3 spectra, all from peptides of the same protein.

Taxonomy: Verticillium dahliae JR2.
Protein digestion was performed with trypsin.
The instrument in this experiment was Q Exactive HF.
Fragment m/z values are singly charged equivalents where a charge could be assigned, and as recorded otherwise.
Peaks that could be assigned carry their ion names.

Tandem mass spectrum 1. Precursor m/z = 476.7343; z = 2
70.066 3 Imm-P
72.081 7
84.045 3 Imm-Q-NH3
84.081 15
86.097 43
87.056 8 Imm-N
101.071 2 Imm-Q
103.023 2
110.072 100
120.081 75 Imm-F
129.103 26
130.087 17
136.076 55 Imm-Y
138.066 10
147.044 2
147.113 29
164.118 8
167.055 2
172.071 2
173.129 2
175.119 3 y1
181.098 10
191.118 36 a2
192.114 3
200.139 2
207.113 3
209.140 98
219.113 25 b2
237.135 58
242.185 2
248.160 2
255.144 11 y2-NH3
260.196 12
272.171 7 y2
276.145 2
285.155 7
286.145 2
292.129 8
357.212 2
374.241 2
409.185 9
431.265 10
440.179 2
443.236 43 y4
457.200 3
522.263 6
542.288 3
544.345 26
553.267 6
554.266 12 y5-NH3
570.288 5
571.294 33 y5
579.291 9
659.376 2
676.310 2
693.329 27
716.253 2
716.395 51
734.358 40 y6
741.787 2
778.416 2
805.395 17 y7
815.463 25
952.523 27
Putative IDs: {"FAYQGNPR": "confident"}

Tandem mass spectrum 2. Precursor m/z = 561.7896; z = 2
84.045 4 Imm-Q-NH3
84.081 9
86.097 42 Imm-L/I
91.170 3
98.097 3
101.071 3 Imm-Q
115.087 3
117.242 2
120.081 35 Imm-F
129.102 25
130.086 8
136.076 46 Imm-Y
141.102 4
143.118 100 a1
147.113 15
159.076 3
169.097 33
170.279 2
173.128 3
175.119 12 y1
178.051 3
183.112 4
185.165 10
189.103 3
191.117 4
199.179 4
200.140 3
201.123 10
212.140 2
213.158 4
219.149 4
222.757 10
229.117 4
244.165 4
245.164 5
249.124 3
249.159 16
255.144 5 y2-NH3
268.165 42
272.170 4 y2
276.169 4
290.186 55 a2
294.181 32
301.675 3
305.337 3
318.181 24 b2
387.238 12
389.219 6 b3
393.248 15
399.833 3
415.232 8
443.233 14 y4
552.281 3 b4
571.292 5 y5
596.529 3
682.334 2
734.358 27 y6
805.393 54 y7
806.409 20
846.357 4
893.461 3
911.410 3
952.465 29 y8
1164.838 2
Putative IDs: {"(cam)-LFAYQGNPR": "fairly confident"}

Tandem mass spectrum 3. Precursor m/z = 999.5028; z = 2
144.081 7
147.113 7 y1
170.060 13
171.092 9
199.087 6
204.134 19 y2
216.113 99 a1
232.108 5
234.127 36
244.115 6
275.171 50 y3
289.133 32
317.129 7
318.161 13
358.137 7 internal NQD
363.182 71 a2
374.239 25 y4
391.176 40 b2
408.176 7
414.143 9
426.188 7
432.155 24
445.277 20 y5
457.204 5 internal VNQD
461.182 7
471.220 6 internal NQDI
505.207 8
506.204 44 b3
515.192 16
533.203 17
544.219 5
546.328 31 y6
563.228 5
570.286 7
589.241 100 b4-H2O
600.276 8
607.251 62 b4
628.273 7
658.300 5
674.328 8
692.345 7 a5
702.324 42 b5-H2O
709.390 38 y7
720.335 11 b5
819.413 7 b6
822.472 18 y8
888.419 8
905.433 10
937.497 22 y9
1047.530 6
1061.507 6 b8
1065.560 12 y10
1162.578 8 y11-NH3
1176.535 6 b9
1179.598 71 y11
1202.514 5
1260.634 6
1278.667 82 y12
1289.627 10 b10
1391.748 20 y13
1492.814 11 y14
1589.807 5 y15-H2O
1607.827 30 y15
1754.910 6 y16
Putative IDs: {"(cam)-WFDTIVNQDIYTAVAGK": "fairly confident"}

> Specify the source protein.
Elongation factor 1-gamma (BJF96_g5925, A0A2J8CL00).

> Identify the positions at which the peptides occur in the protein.
LFAYQGNPR (6-14), FAYQGNPR (7-14), WFDTIVNQDIYTAVAGK (188-204).

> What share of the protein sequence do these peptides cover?
The peptides include 26 of the 407 residues of the protein (6%).